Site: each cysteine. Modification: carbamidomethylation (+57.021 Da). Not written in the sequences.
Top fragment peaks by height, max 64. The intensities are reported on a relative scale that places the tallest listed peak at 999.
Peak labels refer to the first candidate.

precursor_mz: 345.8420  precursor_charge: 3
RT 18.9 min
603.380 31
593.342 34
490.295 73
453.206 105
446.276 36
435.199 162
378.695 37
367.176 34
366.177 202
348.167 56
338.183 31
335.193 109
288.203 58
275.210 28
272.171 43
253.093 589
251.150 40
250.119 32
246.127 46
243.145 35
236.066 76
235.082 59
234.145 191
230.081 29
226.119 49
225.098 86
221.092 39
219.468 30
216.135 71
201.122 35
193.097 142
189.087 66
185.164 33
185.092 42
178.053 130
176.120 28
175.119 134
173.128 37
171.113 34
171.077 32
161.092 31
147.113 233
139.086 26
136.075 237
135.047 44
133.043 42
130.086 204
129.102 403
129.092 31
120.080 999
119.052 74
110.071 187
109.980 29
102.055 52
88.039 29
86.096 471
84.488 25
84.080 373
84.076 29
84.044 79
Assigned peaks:
y1: 147.113
y2: 234.145
y3: 335.193
b2: 253.093
b3: 366.177
b4: 453.206
y1-H2O: 129.102
y1-NH3: 130.086
y2-H2O: 216.135
b2-H2O: 235.082
b3-H2O: 348.167
b4-H2O: 435.199
a1: 88.039
a2: 225.098
a3: 338.183
int(TS-CO): 161.092
int(TS-H2O): 171.077
int(IS-CO): 173.128
int(TS): 189.087
int(IS): 201.122
int(HI): 251.150
imm. K-NH3: 84.080
imm. L/I: 86.096
imm. H: 110.071
imm. F: 120.080
Potential peptides:
  DHISFTTSK (0.99)
Modified residues: none | Theoretical neutral mass: 1034.5033 Da | Explained intensity: 71% | Cleavages seen: 6 of 8 | From protein: Mago nashi family protein 2, putative (TGME49_267420, S8EYX3) | Residues: 151-159 | Species: Toxoplasma gondii | Neutral mass: 1034.504 Da

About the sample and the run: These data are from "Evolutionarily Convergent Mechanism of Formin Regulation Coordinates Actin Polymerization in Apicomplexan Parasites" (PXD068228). The sample under study is from Toxoplasma gondii ME49. The sample: strain: ME49; extract: in-gel tryptic digest. Digestion of the proteins employed trypsin. The instrument used was Orbitrap Eclipse.